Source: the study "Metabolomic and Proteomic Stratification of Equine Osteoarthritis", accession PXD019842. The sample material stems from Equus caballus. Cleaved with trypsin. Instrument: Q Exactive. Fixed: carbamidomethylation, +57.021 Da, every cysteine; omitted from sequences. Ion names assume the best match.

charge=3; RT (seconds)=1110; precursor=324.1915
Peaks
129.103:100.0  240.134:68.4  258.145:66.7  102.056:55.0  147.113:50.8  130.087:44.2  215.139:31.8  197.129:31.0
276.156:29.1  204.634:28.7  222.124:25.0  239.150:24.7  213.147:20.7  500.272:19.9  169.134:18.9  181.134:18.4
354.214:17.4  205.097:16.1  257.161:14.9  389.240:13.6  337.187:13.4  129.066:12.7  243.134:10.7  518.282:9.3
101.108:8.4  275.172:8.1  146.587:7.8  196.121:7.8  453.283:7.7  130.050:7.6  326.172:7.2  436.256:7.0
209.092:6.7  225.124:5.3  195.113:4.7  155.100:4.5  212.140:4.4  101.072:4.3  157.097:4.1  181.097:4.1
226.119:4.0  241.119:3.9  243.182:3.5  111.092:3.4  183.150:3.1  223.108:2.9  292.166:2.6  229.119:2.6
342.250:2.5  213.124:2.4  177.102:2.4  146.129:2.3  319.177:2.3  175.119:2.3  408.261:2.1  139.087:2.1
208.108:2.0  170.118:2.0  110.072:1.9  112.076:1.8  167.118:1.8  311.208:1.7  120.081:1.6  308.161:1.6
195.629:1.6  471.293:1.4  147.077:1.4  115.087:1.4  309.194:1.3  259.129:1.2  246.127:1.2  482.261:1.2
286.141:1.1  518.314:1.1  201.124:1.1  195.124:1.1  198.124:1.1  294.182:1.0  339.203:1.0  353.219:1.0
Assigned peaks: y(1) 147.11, y(2) 276.16, y(3) 389.24, y(3)++ 195.12, y(4) 518.28, b(2) 257.16, b(3) 354.21, b(4) 453.28, y(1)-H2O 129.10, y(1)-NH3 130.09, y(2)-H2O 258.15, y(2)-NH3 259.13, y(4)-H2O 500.27, b(2)-H2O 239.15, b(2)-NH3 240.13, b(3)-NH3 337.19, b(4)-NH3 436.26, b(6)-H2O++ 339.20, a(1) 101.11, PV-CO internal 169.13, PV internal 197.13, QP-CO internal 198.12, VE-CO internal 201.12, EI-CO internal 215.14, EI-H2O internal 225.12, QP internal 226.12, VE internal 229.12, EI internal 243.13, PVE-H2O internal 308.16, PVE internal 326.17, immonium Q 101.07, immonium E 102.06
Candidate peptides:
* KQPVEIEK [near certain, 99%]
Elemental formula: C43H75N11O14 | Calculated monoisotopic mass: 969.5495 Da | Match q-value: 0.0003 | Order not fixed by the main ion series: K1-Q2